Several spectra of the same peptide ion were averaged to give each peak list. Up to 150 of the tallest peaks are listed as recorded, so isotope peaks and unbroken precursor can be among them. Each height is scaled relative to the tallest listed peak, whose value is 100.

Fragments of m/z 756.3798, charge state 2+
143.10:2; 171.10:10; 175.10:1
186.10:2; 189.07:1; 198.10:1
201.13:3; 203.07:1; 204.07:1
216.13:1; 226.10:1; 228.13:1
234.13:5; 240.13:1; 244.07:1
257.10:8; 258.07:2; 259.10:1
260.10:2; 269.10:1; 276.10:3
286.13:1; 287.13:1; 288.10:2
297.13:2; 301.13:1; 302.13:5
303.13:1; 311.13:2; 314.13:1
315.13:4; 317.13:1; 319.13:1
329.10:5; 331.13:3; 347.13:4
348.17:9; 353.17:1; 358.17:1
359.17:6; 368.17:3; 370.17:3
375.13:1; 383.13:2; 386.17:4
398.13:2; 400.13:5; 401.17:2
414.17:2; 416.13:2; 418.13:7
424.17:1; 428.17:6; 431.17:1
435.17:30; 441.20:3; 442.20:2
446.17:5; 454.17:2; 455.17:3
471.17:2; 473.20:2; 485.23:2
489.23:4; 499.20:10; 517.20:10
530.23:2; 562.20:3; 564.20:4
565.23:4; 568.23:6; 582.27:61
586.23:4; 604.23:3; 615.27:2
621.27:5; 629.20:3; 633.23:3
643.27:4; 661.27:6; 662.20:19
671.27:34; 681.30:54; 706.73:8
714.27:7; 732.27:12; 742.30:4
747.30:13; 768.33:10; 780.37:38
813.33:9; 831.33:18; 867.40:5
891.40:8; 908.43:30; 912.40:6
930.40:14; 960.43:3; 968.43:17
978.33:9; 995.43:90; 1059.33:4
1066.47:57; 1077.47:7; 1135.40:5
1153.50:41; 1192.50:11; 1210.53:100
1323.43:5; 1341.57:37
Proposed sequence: VAMGSASQVVFSNSK
How sure: 99%
Modified residues: none; Formula: C64H106N18O22S; Matched intensity: 79%; Bonds covered: 12 of 14; Protein: Beta-galactoside alpha-2,6-sialyltransferase 1 (St6gal1, P13721); Location: 51-65; Order not fixed by the main ion series: V1-A2, S14-K15
Peak annotations:
1210.53	y12
995.43	y9
582.27	y5
1066.47	y10
681.30	y6
1153.50	y11
780.37	y7
1341.57	y13
671.27	y13^2+
908.43	y8
435.17	y4
662.20	y13-H2O^2+
831.33	b9
930.40	b10
747.30	p-H2O^2+
732.27	b8
1192.50	y12-H2O
171.10	b2
517.20	b6
499.20	b6-H2O
348.17	y3
813.33	b9-H2O
978.33	y9-NH3
891.40	y8-NH3
714.27	b8-H2O
1077.47	b11
428.17	b5-H2O
912.40	b10-H2O
359.17	b4
446.17	b5
234.13	y2
302.13	b3
489.23	a6
565.23	y5-NH3
586.23	b7-H2O
564.20	y5-H2O
604.23	b7

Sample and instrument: Species: Rattus norvegicus. Note that fragmentation was by CID. Fragment masses are of low resolution, good to about 0.5 m/z.